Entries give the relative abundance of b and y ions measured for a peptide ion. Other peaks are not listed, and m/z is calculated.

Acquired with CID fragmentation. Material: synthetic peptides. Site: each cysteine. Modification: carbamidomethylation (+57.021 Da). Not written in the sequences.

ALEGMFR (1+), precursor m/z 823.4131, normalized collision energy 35
314.171:0.01 (b(3))
322.187:0.02 (y(2))
371.193:0.04 (b(4))
453.228:0.01 (y(3))
502.233:0.04 (b(5))
510.249:1.00 (y(4))
639.292:0.05 (y(5))
649.301:0.03 (b(6))
752.376:0.02 (y(6))

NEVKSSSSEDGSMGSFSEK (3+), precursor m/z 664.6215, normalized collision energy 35
236.132:0.01 (b(4) 2+)
244.093:0.17 (b(2))
276.155:0.03 (y(2))
279.648:0.01 (b(5) 2+)
299.148:0.04 (y(5) 2+)
323.164:0.04 (b(6) 2+)
343.161:0.13 (b(3))
363.187:0.15 (y(3))
393.179:0.03 (y(7) 2+)
410.196:0.01 (b(8) 2+)
436.695:0.03 (y(8) 2+)
465.205:0.18 (y(9) 2+)
471.256:0.05 (b(4))
510.256:0.12 (y(4))
522.719:0.07 (y(10) 2+)
532.231:0.21 (b(10) 2+)
558.288:0.02 (b(5))
560.741:0.14 (b(11) 2+)
587.240:0.05 (y(11) 2+)
597.288:0.22 (y(5))
604.257:0.34 (b(12) 2+)
630.756:0.11 (y(12) 2+)
645.320:0.09 (b(6))
654.309:1.00 (y(6))
669.778:0.02 (b(13) 2+)
674.272:0.03 (y(13) 2+)
698.288:0.09 (b(14) 2+)
717.788:0.02 (y(14) 2+)
732.352:0.12 (b(7))
741.804:0.10 (b(15) 2+)
761.304:0.08 (y(15) 2+)
785.350:0.28 (y(7))
815.339:0.11 (b(16) 2+)
819.384:0.08 (b(8))
825.352:0.14 (y(16) 2+)
858.854:0.26 (b(17) 2+)
872.382:0.13 (y(8))
874.886:0.40 (y(17) 2+)
923.376:0.15 (b(18) 2+)
929.403:0.11 (y(9))
948.427:0.07 (b(9))
1044.430:0.06 (y(10))
1063.454:0.05 (b(10))
1120.475:0.01 (b(11))
1173.473:0.01 (y(11))
1207.507:0.04 (b(12))

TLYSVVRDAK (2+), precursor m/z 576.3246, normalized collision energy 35
215.139:0.09 (b(2))
218.150:0.32 (y(2))
294.677:0.01 (y(5) 2+)
333.177:0.06 (y(3))
344.211:0.01 (y(6) 2+)
378.202:0.04 (b(3))
387.727:0.02 (y(7) 2+)
465.234:0.02 (b(4))
467.753:0.02 (b(8) 2+)
469.259:0.39 (y(8) 2+)
489.278:0.10 (y(4))
503.272:0.04 (b(9) 2+)
525.801:0.06 (y(9) 2+)
564.303:0.03 (b(5))
588.346:0.20 (y(5))
663.371:0.01 (b(6))
687.415:0.08 (y(6))
774.447:0.25 (y(7))
819.472:0.05 (b(7))
934.499:1.00 (b(8))
937.510:0.39 (y(8))
1005.536:0.18 (b(9))
1050.594:0.01 (y(9))

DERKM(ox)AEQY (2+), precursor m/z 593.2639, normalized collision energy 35
182.081:0.02 (y(1))
245.077:0.01 (b(2))
265.140:0.01 (b(4) 2+)
310.140:0.07 (y(2))
338.658:0.01 (b(5) 2+)
374.176:0.02 (b(6) 2+)
393.179:0.01 (y(6) 2+)
401.178:0.05 (b(3))
438.698:0.04 (b(7) 2+)
439.182:0.10 (y(3))
471.229:0.42 (y(7) 2+)
502.727:0.17 (b(8) 2+)
510.219:0.02 (y(4))
529.273:0.07 (b(4))
535.750:1.00 (y(8) 2+)
657.255:0.01 (y(5))
676.308:0.06 (b(5))
747.345:0.06 (b(6))
785.350:0.02 (y(6))
876.388:0.18 (b(7))
941.451:0.01 (y(7))
1004.447:0.01 (b(8))

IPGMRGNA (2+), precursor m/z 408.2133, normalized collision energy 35
204.098:0.01 (y(2))
209.114:0.01 (y(4) 2+)
211.144:0.03 (b(2))
261.119:0.01 (y(3))
268.166:0.01 (b(3))
278.157:0.01 (b(5) 2+)
303.145:0.01 (y(6) 2+)
306.668:0.01 (b(6) 2+)
351.671:1.00 (y(7) 2+)
363.689:0.01 (b(7) 2+)
399.206:0.06 (b(4))
417.220:0.01 (y(4))
548.261:0.01 (y(5))
555.307:0.01 (b(5))
605.282:0.13 (y(6))
612.329:0.01 (b(6))
702.335:0.10 (y(7))
726.372:0.01 (b(7))

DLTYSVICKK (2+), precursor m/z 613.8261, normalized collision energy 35
229.118:0.10 (b(2))
275.208:0.04 (y(2))
324.199:0.01 (y(5) 2+)
330.166:0.15 (b(3))
367.715:0.02 (y(6) 2+)
435.238:0.18 (y(3))
449.247:0.21 (y(7) 2+)
493.229:0.02 (b(4))
499.771:1.00 (y(8) 2+)
548.323:0.30 (y(4))
556.313:0.60 (y(9) 2+)
580.261:0.03 (b(5))
647.391:0.21 (y(5))
679.330:0.03 (b(6))
734.423:0.76 (y(6))
792.414:0.04 (b(7))
897.486:0.61 (y(7))
952.444:0.01 (b(8))
998.534:0.38 (y(8))
1080.539:0.03 (b(9))
1111.618:0.01 (y(9))

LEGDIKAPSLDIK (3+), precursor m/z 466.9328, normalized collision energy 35
147.113:0.01 (y(1))
188.116:0.01 (y(3) 2+)
243.134:0.17 (b(2))
260.197:0.17 (y(2))
288.174:0.01 (y(5) 2+)
300.155:0.01 (b(3))
328.684:0.01 (b(6) 2+)
336.700:0.04 (y(6) 2+)
364.203:0.02 (b(7) 2+)
372.219:0.03 (y(7) 2+)
375.224:0.01 (y(3))
415.182:0.12 (b(4))
436.266:0.01 (y(8) 2+)
456.245:0.01 (b(9) 2+)
488.308:0.01 (y(4))
492.808:0.36 (y(9) 2+)
512.787:0.01 (b(10) 2+)
528.266:0.02 (b(5))
550.322:0.01 (y(10) 2+)
570.301:0.16 (b(11) 2+)
575.340:0.01 (y(5))
578.832:1.00 (y(11) 2+)
626.843:0.01 (b(12) 2+)
643.354:0.11 (y(12) 2+)
656.361:0.02 (b(6))
672.393:0.04 (y(6))
727.398:0.02 (b(7))
743.430:0.04 (y(7))
824.451:0.01 (b(8))
871.525:0.01 (y(8))
911.483:0.01 (b(9))
984.609:0.01 (y(9))
1139.594:0.01 (b(11))

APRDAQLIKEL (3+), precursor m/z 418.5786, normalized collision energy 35
132.102:0.04 (y(1))
169.097:0.01 (b(2))
195.123:0.01 (y(3) 2+)
220.616:0.03 (b(4) 2+)
251.665:0.10 (y(4) 2+)
256.135:0.06 (b(5) 2+)
261.145:0.02 (y(2))
308.207:0.30 (y(5) 2+)
320.164:0.50 (b(6) 2+)
325.198:0.02 (b(3))
372.237:0.06 (y(6) 2+)
376.706:0.65 (b(7) 2+)
389.239:0.54 (y(3))
407.755:0.04 (y(7) 2+)
433.248:0.07 (b(8) 2+)
440.225:0.07 (b(4))
497.296:0.03 (b(9) 2+)
502.324:1.00 (y(4))
511.262:0.08 (b(5))
543.319:0.10 (y(9) 2+)
561.817:0.49 (b(10) 2+)
591.846:0.10 (y(10) 2+)
615.408:0.76 (y(5))
639.321:0.33 (b(6))
743.466:0.01 (y(6))
752.405:0.09 (b(7))
814.503:0.01 (y(7))
865.489:0.02 (b(8))
929.530:0.01 (y(8))
993.584:0.01 (b(9))